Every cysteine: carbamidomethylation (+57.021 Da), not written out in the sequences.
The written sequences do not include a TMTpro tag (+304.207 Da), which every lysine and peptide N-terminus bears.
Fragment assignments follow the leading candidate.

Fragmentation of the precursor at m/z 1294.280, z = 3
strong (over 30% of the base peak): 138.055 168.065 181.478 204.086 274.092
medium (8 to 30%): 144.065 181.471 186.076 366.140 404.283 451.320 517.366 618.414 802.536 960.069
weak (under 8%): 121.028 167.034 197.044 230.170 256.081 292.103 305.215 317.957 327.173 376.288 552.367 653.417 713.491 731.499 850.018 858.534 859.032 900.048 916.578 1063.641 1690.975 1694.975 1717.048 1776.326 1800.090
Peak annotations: 451.320 (y1 +K); 552.367 (y2 +T); 653.417 (y3 +T); 404.283 (b1 +V); 517.366 (b2 +L); 618.414 (b3 +T); 731.499 (b4 +L); 802.536 (b5 +A); 916.578 (b6 +N); 1063.641 (b7 +F); 713.491 (b4-H2O); 376.288 (a1); 138.055 (HexNAc fragment oxonium); 144.065 (HexNAc fragment oxonium); 168.065 (HexNAc-2H2O oxonium); 186.076 (HexNAc-H2O oxonium); 204.086 (HexNAc oxonium); 274.092 (NeuAc-H2O oxonium); 292.103 (NeuAc oxonium); 366.140 (HexHexNAc oxonium); 858.534 (Y0^2+); 960.069 (Y1^2+); 305.215 (intact tag); 859.032 (Y0^2+ 13C)
Suggested sequence: VLTLAN(HexNAc3Hex6NeuAc2)FTTK via the M+1 peak
Probability: 90%
Elemental formula: C149[13C]14H269N19[15N]4O82 | Bond coverage: 9 of 9 | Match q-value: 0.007 | Organism: Mus musculus

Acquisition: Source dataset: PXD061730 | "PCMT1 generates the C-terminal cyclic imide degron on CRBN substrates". Species listed for the study: Homo sapiens and Mus musculus. Recorded for this sample: run type: fraction series; material: hippocampus; tmt channels: wild type and Crbn knockout mice (4 each); fraction: 4. Proteins were digested with trypsin. The measurements used Orbitrap Eclipse as the mass spectrometer and HCD for fragmentation.